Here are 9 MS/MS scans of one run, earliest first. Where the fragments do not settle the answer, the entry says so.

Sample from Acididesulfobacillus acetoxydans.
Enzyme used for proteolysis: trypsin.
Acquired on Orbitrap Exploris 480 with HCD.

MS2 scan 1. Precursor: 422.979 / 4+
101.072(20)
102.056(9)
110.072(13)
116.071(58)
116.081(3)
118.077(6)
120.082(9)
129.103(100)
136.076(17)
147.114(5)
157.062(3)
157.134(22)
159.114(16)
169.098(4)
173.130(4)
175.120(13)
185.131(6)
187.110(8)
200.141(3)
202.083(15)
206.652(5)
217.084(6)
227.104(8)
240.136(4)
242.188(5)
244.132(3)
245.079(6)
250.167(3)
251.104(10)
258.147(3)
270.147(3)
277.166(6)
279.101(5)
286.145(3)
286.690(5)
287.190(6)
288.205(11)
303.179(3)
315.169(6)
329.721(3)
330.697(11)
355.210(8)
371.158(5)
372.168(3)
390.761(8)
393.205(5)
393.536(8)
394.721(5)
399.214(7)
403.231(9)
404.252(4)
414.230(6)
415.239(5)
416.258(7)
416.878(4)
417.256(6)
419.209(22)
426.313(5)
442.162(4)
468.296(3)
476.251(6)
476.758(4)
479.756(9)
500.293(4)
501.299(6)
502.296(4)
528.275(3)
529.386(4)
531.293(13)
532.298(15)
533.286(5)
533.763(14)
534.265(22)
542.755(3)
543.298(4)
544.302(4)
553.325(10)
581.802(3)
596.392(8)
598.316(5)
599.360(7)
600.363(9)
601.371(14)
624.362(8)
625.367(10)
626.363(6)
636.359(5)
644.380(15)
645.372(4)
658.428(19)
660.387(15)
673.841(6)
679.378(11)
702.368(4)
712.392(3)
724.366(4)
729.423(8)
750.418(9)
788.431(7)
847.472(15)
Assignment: IKTPSADEPAFQKEK, 0.90
Molecular formula: C75H121N19O25; Backbone bonds with an ion: 9 of 14; Taxon: Acididesulfobacillus acetoxydans; Stretches of unproven order: I1-K2, P4-S5, A6-E8, K13-E14
Peak annotations:
mz,ion
147.11,y1
404.25,y3
532.30,y4
679.38,y5
750.42,y6
847.47,y7
581.80,y10^2
673.84,y12^2
724.37,y13^2
242.19,b2
129.10,y1-H2O
258.15,y2-H2O
415.24,y7-H2O^2
479.76,y8-H2O^2
101.07,immonium Q
102.06,immonium E
120.08,immonium F

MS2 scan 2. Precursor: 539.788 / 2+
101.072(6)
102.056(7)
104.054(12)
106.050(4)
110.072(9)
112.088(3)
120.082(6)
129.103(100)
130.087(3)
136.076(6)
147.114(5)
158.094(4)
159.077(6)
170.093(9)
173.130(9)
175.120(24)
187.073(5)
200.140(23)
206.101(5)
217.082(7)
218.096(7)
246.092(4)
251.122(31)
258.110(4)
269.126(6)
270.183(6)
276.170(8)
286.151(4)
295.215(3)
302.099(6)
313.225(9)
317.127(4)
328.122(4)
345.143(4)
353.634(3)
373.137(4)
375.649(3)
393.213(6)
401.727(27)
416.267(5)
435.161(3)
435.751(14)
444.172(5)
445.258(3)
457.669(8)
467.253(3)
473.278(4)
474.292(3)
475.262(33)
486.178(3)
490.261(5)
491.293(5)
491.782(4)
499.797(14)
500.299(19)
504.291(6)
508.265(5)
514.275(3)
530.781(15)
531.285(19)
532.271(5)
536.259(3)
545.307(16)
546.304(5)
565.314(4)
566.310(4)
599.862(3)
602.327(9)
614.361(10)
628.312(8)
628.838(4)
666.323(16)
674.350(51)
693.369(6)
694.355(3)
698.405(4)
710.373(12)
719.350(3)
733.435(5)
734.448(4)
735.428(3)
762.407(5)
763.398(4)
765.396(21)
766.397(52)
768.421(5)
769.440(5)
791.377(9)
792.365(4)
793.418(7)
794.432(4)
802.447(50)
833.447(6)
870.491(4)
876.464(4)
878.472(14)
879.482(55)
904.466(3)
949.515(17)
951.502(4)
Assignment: ERVENYIR, 0.90
Molecular formula: C46H75N15O15; Backbone bonds with an ion: 7 of 7; Taxon: Acididesulfobacillus acetoxydans; Stretches of unproven order: none
Peak annotations:
mz,ion
175.12,y1
565.31,y4
694.36,y5
793.42,y6
949.52,y7
475.26,y7^2
286.15,b2
628.31,b5
791.38,b6
904.47,b7
158.09,y1-NH3
269.13,b2-NH3
102.06,a1
876.46,a7
530.78,precursor-H2O^2
112.09,immonium R-NH3
136.08,immonium Y
531.29,precursor-H2O^2 13C

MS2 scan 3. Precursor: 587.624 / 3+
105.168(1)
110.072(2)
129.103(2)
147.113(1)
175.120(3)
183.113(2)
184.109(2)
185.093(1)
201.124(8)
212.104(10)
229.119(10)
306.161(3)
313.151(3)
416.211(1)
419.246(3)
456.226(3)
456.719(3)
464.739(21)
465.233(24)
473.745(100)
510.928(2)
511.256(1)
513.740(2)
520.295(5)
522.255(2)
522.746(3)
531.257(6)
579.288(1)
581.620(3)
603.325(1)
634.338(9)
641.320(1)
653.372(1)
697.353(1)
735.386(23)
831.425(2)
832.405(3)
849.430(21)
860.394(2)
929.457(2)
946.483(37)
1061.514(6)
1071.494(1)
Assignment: ETHLMMLDHYSQKK, 0.60
Peak annotations:
mz,ion
147.11,y1
653.37,y5
697.35,y11^2
129.10,y1-H2O
581.62,precursor-H2O^3
110.07,immonium H
Looks chimeric with: IDPNTNTLMR, 2+, precursor 587.80. Ions: y1 175.12, b2 229.12, y2 306.16, y3 419.25, y4 520.30, y5 634.34, y6 735.39, y7 849.43, y8 946.48

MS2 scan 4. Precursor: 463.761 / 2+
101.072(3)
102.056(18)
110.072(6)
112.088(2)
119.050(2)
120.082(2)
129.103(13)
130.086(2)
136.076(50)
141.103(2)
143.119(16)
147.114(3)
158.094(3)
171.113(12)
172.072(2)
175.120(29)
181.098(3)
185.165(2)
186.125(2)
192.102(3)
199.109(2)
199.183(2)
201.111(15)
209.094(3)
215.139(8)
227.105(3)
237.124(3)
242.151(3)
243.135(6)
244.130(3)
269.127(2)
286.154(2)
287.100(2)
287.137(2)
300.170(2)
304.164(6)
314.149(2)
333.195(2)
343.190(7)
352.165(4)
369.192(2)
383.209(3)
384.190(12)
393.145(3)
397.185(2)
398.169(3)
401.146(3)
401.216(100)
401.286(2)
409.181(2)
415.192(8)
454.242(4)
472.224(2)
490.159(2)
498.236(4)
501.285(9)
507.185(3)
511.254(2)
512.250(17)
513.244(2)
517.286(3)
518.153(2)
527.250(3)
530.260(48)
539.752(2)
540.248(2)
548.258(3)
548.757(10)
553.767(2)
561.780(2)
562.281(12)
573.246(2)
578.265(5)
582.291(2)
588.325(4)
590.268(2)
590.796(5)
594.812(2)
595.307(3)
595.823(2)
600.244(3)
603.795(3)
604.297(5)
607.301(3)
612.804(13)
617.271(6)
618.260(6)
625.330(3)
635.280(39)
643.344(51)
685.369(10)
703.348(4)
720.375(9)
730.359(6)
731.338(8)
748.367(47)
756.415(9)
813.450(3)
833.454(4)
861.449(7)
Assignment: GIAPSPAWK, 0.90
Molecular formula: C44H67N11O11; Backbone bonds with an ion: 6 of 8; Taxon: Acididesulfobacillus acetoxydans; Stretches of unproven order: G1-I2, P6-A7
Peak annotations:
mz,ion
147.11,y1
333.20,y2
501.29,y4
588.33,y5
685.37,y6
343.19,y6^2
756.42,y7
171.11,b2
242.15,b3
129.10,y1-H2O
130.09,y1-NH3
286.15,y5-NH3^2
143.12,a2
Looks chimeric with: KNGDYGLLEPER, 3+, precursor 464.24. Ions: y1 175.12, b3 300.17, y2 304.16, y3 401.22, y4 530.26, b5 578.27, b6 635.28, y5 643.34, b7 748.37, y7 813.45, b8 861.45

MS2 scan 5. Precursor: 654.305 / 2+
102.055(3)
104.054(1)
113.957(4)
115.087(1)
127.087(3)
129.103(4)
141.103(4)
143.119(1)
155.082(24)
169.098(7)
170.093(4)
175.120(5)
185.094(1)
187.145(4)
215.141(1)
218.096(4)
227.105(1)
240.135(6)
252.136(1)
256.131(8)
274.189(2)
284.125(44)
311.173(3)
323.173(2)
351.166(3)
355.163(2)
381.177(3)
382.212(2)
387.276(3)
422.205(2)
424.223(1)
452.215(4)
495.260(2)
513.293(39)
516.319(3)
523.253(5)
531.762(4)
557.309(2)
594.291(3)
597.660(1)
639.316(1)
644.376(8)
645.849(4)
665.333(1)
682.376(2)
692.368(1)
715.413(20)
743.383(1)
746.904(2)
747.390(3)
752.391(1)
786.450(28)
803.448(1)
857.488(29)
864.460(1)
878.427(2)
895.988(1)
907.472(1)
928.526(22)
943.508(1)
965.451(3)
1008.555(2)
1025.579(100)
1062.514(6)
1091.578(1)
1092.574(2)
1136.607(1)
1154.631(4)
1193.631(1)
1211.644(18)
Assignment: NMPSMAQAMAQK, 0.90
Molecular formula: C52H90N16O17S3; Backbone bonds with an ion: 4 of 11; Taxon: Acididesulfobacillus acetoxydans; Stretches of unproven order: N1-M2, A6-K12
Peak annotations:
mz,ion
747.39,y7
878.43,y8
965.45,y9
1062.51,y10
531.76,y10^2
129.10,y1-H2O
523.25,y10-NH3^2
218.10,a2
104.05,immonium M

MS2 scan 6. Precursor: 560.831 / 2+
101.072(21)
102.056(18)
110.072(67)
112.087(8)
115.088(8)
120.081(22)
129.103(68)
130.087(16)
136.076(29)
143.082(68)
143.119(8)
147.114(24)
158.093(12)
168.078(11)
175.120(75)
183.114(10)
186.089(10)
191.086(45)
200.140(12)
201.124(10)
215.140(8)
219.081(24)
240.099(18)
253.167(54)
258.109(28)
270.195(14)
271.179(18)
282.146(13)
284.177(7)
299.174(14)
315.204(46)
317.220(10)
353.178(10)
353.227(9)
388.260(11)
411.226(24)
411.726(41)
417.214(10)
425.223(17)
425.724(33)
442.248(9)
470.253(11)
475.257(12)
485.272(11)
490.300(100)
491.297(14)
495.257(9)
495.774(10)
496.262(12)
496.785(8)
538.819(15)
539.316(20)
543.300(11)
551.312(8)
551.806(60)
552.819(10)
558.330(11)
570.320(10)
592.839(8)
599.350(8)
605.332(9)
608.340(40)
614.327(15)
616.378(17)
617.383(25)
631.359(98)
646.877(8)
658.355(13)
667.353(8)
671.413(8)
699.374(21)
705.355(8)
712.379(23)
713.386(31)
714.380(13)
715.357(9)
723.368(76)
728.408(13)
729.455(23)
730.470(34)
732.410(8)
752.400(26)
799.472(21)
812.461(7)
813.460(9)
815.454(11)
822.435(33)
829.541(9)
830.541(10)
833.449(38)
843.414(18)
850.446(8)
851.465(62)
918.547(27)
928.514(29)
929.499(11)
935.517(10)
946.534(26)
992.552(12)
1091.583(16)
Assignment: LRVFDTTLR, 0.99
Molecular formula: C50H85N15O14; Backbone bonds with an ion: 7 of 8; Taxon: Acididesulfobacillus acetoxydans; Stretches of unproven order: L1-R2
Peak annotations:
mz,ion
175.12,y1
490.30,y4
605.33,y5
752.40,y6
851.47,y7
270.20,b2
631.36,b5
732.41,b6
833.45,b7
946.53,b8
158.09,y1-NH3
271.18,y2-NH3
495.77,y8-NH3^2
253.17,b2-NH3
614.33,b5-NH3
815.45,b7-H2O
928.51,b8-H2O
929.50,b8-NH3
918.55,a8
112.09,immonium R-NH3
120.08,immonium F
Looks chimeric with: QGLVDGYAGLK, 2+, precursor 560.81. Ions: y1 147.11, b2 186.09, b3 299.17, y3 317.22, y4 388.26, y6 608.34, y7 723.37, y8 822.44, y10 992.55

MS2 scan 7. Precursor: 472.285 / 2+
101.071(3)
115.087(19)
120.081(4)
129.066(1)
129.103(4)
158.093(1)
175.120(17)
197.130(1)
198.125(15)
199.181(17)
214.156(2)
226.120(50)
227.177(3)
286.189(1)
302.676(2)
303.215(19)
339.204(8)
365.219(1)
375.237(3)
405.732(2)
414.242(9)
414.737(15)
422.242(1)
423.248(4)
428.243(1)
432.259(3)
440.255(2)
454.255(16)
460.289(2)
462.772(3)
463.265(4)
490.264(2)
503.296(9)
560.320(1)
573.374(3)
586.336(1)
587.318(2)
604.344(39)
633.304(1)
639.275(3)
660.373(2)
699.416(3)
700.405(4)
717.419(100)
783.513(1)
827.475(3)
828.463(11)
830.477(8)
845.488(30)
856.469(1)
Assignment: IIGGLDLSR, 0.90
Molecular formula: C41H74N12O13; Backbone bonds with an ion: 6 of 8; Taxon: Acididesulfobacillus acetoxydans; Stretches of unproven order: G4-L5, L7-S8
Peak annotations:
mz,ion
175.12,y1
375.24,y3
490.26,y4
660.37,y6
830.48,y8
227.18,b2
158.09,y1-NH3
199.18,a2

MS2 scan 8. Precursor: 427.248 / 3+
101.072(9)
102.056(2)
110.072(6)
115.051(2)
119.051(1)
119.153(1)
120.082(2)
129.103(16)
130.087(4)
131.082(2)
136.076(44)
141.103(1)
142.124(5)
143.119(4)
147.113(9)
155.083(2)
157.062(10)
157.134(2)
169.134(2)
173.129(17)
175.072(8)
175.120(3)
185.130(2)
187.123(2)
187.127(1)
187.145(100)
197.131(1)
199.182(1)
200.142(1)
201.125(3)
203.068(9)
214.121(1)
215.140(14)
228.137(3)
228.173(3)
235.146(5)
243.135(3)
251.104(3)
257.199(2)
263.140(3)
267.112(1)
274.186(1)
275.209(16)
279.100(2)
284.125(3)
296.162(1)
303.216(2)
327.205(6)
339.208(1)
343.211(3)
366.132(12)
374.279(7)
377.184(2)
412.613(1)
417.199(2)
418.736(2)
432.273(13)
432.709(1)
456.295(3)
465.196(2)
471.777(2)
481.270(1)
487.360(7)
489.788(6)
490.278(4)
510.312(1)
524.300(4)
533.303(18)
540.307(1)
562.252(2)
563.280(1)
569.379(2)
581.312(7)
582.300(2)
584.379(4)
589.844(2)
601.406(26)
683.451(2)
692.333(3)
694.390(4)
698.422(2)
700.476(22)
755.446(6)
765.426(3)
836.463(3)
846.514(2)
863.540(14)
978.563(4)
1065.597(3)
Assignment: TISDYVNLVKK, 0.99
Molecular formula: C58H98N14O18; Backbone bonds with an ion: 10 of 10; Taxon: Acididesulfobacillus acetoxydans; Stretches of unproven order: none
Peak annotations:
mz,ion
147.11,y1
275.21,y2
374.28,y3
487.36,y4
601.41,y5
700.48,y6
863.54,y7
432.27,y7^2
978.56,y8
489.79,y8^2
1065.60,y9
533.30,y9^2
589.84,y10^2
215.14,b2
417.20,b4
129.10,y1-H2O
130.09,y1-NH3
257.20,y2-H2O
584.38,y5-NH3
683.45,y6-NH3
846.51,y7-NH3
481.27,y8-NH3^2
524.30,y9-H2O^2
197.13,b2-H2O
562.25,b5-H2O
187.15,a2
173.13,int IS-CO
175.07,int SD-CO
200.14,int NL-CO
201.13,int IS
203.07,int SD
214.12,int VN
228.14,int NL
228.17,int VK
235.15,int YV-CO
251.10,int DY-CO
263.14,int YV
279.10,int DY
327.21,int VNL
366.13,int SDY
377.18,int YVN
136.08,immonium Y

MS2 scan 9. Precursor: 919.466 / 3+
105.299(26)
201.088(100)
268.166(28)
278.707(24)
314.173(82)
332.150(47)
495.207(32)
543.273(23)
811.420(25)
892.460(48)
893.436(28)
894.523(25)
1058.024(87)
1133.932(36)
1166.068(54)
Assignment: EAIITNPESLAEAVEGKTGTHIYPDT, 0.60
Peak annotations:
mz,ion
332.15,y3
495.21,y4
1058.02,y20^2
201.09,b2
314.17,b3
892.46,y17-H2O^2